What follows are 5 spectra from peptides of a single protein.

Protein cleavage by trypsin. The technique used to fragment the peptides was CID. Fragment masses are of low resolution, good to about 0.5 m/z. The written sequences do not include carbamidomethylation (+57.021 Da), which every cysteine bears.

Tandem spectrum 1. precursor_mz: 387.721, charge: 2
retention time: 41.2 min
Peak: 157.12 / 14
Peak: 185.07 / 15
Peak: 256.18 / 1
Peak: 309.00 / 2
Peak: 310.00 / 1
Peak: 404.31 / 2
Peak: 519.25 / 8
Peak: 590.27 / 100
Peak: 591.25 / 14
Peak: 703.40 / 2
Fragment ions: 404.31 [y4] | 519.25 [y5] | 590.27 [y6] | 703.40 [y7] | 185.07 [b2] | 256.18 [b3] | 157.12 [a2] | 591.25 [y6 iso1]
Best match: ALADSGLK
Estimated confidence: confident

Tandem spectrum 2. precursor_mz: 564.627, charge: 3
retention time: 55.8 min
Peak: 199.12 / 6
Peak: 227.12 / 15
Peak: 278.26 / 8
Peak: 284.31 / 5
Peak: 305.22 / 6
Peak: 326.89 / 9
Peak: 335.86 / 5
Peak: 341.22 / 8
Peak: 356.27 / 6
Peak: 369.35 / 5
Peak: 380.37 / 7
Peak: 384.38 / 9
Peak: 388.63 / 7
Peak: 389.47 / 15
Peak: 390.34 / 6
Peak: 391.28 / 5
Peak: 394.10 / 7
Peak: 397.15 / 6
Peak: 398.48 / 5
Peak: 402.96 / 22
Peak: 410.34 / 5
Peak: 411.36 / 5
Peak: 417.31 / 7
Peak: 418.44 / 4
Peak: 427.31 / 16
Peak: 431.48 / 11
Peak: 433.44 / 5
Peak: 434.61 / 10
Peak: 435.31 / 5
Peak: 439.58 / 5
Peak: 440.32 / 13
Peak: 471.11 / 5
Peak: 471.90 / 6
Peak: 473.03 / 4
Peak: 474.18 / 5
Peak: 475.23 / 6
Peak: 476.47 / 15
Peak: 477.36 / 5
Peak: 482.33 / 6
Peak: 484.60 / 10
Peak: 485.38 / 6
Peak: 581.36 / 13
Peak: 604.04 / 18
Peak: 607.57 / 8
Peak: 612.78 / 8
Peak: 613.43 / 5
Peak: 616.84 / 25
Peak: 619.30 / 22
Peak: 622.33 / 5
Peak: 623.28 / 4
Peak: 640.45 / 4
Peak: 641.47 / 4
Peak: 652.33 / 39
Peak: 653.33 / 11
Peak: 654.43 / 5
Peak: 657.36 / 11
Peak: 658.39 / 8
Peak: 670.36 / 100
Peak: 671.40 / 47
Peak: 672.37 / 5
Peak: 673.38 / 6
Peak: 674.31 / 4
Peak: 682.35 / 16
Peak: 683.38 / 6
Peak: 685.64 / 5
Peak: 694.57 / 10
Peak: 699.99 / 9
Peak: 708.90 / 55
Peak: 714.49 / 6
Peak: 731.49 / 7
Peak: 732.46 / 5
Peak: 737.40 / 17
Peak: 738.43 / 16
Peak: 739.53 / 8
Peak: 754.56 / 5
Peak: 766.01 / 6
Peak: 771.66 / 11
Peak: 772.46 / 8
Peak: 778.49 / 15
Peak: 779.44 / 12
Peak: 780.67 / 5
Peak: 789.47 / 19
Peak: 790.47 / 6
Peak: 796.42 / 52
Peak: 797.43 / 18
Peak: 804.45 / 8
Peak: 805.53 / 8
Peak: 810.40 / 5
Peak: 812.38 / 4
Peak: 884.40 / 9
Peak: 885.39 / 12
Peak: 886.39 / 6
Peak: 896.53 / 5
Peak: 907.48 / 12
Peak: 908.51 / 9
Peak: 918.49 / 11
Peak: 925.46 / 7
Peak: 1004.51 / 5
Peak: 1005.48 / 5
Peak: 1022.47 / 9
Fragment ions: 305.22 [y3] | 581.36 [y5] | 682.35 [y6] | 796.42 [y7] | 925.46 [y8] | 1022.47 [y9] | 619.30 [y11(2+)] | 356.27 [b3] | 670.36 [b6] | 384.38 [b7(2+)] | 896.53 [b8] | 612.78 [b11(2+)] | 694.57 [b12(2+)] | 652.33 [b6-H2O] | 604.04 [b11-H2O(2+)] | 427.31 [a4] | 653.33 [b6-H2O iso1] | 671.40 [b6 iso1] | 683.38 [y6 iso1] | 797.43 [y7 iso1]
Best match: RQAVTNPENTIYSAK
Estimated confidence: confident

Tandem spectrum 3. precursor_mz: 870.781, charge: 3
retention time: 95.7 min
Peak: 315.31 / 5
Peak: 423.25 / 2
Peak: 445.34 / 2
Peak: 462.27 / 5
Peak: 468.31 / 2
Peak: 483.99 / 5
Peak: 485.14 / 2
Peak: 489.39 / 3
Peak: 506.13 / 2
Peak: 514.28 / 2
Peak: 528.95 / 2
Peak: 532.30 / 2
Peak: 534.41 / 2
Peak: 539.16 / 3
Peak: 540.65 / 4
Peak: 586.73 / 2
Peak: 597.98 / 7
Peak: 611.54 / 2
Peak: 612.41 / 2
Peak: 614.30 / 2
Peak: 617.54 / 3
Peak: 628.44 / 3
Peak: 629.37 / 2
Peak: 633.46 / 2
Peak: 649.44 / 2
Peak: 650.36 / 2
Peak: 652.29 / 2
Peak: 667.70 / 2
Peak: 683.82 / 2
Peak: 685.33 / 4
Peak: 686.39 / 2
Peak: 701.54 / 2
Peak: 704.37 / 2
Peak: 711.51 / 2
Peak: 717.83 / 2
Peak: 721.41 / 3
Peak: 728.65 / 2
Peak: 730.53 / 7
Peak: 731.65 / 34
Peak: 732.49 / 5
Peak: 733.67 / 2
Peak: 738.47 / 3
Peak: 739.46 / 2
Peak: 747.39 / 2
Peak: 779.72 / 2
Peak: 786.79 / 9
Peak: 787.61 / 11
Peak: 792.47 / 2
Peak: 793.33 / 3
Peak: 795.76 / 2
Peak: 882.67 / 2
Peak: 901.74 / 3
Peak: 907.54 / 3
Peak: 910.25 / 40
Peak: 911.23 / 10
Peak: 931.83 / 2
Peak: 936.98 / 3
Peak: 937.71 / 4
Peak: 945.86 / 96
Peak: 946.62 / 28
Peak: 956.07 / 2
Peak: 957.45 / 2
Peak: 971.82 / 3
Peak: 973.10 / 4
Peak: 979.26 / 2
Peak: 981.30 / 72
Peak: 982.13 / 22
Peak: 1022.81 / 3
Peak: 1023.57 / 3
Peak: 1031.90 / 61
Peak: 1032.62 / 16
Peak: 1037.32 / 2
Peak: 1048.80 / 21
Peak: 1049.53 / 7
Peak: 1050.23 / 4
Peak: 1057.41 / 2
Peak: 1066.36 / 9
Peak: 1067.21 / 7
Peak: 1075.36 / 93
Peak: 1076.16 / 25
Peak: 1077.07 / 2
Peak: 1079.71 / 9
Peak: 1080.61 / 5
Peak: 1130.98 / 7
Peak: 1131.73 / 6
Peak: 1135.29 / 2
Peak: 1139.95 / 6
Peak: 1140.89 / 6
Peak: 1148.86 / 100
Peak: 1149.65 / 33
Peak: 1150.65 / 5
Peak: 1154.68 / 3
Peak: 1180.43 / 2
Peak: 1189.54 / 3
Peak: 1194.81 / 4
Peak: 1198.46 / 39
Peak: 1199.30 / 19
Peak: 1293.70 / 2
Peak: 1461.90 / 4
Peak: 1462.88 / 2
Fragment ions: 489.39 [y4] | 617.54 [y5] | 730.53 [y6] | 1079.71 [y9] | 1194.81 [y10] | 1293.70 [y11] | 1461.90 [y13] | 731.65 [y13(2+)] | 795.76 [y14(2+)] | 910.25 [y16(2+)] | 945.86 [y17(2+)] | 981.30 [y18(2+)] | 1031.90 [y19(2+)] | 1075.36 [y20(2+)] | 1148.86 [y21(2+)] | 1198.46 [y22(2+)] | 315.31 [b3] | 462.27 [b4] | 721.41 [b7] | 792.47 [b8] | 907.54 [b9] | 1154.68 [b22(2+)] | 786.79 [y14-H2O(2+)] | 1066.36 [y20-H2O(2+)] | 633.46 [b6-NH3] | 704.37 [b7-NH3] | 1080.61 [y9 iso1] | 1462.88 [y13 iso1]
Best match: SQVFSTAADNQPAVDIHVLQGERK
Estimated confidence: confident

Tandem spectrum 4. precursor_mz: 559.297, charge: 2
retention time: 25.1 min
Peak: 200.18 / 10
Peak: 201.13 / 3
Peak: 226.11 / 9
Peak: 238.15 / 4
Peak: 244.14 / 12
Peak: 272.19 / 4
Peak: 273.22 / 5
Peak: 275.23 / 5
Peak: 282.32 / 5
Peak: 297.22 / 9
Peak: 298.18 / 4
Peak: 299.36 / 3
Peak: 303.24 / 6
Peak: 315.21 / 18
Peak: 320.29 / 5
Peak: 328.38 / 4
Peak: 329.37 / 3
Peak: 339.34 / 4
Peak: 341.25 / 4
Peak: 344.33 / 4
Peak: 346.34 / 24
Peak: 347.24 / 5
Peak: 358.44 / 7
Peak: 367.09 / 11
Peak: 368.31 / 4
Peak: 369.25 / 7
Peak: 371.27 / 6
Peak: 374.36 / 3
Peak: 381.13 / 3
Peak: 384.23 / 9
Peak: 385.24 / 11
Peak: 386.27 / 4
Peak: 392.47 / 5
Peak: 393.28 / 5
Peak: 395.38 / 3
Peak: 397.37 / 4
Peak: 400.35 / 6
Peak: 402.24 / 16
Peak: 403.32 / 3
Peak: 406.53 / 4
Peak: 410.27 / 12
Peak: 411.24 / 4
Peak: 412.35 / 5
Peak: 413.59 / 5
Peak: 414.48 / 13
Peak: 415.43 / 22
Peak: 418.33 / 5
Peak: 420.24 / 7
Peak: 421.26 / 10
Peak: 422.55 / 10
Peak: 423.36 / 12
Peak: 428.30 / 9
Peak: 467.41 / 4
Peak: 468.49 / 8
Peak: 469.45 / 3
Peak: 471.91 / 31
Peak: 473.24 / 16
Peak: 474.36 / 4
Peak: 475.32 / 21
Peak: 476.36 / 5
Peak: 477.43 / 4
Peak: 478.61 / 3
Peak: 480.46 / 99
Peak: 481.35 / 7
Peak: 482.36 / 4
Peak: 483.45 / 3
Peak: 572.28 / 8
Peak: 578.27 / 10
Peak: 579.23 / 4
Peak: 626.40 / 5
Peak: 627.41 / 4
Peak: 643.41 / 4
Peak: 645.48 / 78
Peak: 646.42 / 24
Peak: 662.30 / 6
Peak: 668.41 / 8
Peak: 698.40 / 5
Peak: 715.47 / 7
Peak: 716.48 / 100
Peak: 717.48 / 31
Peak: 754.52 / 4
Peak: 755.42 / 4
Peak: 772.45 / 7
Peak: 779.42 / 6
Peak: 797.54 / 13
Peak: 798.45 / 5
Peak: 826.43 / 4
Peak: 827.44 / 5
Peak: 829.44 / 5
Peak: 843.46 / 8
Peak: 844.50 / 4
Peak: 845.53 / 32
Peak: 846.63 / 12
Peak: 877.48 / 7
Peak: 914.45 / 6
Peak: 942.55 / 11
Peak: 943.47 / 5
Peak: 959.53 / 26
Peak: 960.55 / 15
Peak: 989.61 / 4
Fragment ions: 275.23 [y2] | 346.34 [y3] | 475.32 [y4] | 645.48 [y6] | 716.48 [y7] | 845.53 [y8] | 423.36 [y8(2+)] | 959.53 [y9] | 480.46 [y9(2+)] | 273.22 [b3] | 402.24 [b4] | 473.24 [b5] | 572.28 [b6] | 643.41 [b7] | 772.45 [b8] | 843.46 [b9] | 414.48 [y8-H2O(2+)] | 942.55 [y9-NH3] | 384.23 [b4-H2O] | 385.24 [b4-NH3] | 626.40 [b7-NH3] | 826.43 [b9-NH3] | 403.32 [b4 iso1] | 474.36 [b5 iso1] | 476.36 [y4 iso1] | 646.42 [y6 iso1] | 717.48 [y7 iso1] | 844.50 [b9 iso1] | 846.63 [y8 iso1] | 943.47 [y9-NH3 iso1] | 960.55 [y9 iso1]
Best match: SANEAVAEAKK
Estimated confidence: confident

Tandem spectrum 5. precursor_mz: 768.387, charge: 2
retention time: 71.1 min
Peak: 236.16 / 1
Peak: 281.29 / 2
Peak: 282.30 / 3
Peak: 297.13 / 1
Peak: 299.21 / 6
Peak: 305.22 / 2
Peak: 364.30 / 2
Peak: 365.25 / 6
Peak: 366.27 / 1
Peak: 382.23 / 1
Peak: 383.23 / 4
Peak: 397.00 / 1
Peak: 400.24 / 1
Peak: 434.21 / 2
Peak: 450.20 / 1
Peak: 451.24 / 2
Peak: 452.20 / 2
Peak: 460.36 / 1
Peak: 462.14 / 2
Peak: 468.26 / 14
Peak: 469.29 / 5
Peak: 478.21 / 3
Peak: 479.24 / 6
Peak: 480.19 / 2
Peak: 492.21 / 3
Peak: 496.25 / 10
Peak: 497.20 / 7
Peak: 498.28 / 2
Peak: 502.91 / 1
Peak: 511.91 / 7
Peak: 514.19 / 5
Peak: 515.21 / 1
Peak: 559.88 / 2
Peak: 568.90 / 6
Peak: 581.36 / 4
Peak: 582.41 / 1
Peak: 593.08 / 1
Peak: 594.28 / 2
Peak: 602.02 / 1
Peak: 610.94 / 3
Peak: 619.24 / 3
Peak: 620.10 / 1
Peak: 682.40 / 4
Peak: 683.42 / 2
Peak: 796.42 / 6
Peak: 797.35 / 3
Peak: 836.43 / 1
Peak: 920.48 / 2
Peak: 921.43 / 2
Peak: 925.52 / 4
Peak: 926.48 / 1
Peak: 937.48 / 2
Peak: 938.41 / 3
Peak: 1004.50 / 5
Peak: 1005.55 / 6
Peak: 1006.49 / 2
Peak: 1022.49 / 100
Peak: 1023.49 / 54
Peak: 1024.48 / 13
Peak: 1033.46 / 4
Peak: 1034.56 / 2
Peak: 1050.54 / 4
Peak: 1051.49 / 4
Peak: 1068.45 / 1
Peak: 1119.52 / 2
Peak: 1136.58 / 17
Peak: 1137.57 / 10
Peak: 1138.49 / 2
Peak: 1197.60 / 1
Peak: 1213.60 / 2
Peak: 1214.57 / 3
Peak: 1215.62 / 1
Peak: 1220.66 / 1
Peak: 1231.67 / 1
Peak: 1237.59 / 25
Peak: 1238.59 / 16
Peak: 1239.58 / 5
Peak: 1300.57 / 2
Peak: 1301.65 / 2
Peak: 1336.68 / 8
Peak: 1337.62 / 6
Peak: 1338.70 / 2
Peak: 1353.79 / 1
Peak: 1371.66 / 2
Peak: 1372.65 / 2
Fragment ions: 305.22 [y3] | 468.26 [y4] | 581.36 [y5] | 682.40 [y6] | 796.42 [y7] | 925.52 [y8] | 1022.49 [y9] | 511.91 [y9(2+)] | 1136.58 [y10] | 568.90 [y10(2+)] | 1237.59 [y11] | 619.24 [y11(2+)] | 1336.68 [y12] | 299.21 [b3] | 514.19 [b5] | 1004.50 [y9-H2O] | 1005.55 [y9-NH3] | 383.23 [b4-NH3] | 496.25 [b5-H2O] | 938.41 [b9-NH3] | 1050.54 [b10-H2O] | 1051.49 [b10-NH3] | 1213.60 [b11-H2O] | 1214.57 [b11-NH3] | 1371.66 [b13-H2O] | 469.29 [y4 iso1] | 515.21 [b5 iso1] | 582.41 [y5 iso1] | 683.42 [y6 iso1] | 797.35 [y7 iso1] | 926.48 [y8 iso1] | 1006.49 [y9-NH3 iso1] | 1023.49 [y9 iso1] | 1137.57 [y10 iso1] | 1215.62 [b11-NH3 iso1] | 1238.59 [y11 iso1] | 1337.62 [y12 iso1]
Best match: QAVTNPENTIYSAK
Estimated confidence: confident

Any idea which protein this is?
Chaperone protein DnaK (dnaK, Q6MNF8, Bdellovibrio bacteriovorus).

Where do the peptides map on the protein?
RQAVTNPENTIYSAK (56-70), QAVTNPENTIYSAK (57-70), ALADSGLK (315-322), SQVFSTAADNQPAVDIHVLQGERK (415-438), SANEAVAEAKK (556-566).

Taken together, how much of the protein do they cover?
They cover 9% of the protein, 58 of its 637 residues.